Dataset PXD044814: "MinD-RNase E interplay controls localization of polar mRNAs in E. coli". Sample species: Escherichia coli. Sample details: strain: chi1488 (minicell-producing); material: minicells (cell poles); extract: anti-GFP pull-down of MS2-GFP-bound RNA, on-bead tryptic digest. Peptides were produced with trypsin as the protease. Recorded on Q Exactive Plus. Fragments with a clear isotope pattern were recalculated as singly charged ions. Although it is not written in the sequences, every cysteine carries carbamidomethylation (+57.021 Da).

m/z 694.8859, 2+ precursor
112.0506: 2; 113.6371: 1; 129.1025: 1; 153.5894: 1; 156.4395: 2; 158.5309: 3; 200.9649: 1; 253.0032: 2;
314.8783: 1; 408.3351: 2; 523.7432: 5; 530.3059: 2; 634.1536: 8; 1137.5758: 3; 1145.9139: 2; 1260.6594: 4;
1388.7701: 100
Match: KNGAALINFVDAR (toss-up, 60%)
Precursor neutral mass: 1387.757 Da
Peak assignments:
* 1260.66 = y12
* 1388.77 = precursor